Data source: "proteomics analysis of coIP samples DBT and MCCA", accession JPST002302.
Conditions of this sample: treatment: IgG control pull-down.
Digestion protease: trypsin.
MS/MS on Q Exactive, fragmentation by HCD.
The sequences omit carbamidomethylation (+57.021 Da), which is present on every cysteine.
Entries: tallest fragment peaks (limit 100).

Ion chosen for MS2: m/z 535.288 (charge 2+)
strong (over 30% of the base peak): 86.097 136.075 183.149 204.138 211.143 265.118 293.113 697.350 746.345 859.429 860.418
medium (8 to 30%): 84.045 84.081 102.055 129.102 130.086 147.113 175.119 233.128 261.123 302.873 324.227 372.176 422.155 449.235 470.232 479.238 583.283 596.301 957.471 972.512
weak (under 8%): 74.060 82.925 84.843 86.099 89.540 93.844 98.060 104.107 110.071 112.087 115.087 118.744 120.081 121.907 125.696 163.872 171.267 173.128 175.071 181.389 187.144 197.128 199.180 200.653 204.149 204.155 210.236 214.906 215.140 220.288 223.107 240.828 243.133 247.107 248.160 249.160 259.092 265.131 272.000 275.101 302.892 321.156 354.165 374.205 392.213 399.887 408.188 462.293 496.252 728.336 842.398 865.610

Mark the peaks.
183.149 -> a2; 211.143 -> b2; 86.097 -> Imm-L/I; 136.075 -> Imm-Y; 859.429 -> y7; 746.345 -> y6; 583.283 -> y5; 972.512 -> y8; 175.119 -> y1; 324.227 -> b3; 496.252 -> y4; 112.087 -> Imm-R-NH3; 728.336 -> y6-H2O; 321.156 -> y2-NH3; 842.398 -> y7-NH3; 98.060 -> b1; 408.188 -> y3-NH3

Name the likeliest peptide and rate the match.
(+26)-ALIYSASYR (confidence 85%); alternatively anything else (confidence 15%)

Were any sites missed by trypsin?
None present.

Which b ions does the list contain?
b1, b2 and b3.

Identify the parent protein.
Immunoglobulin kappa variable 6-15 (Igkv6-15, A0A140T8M5), residues 66 to 74.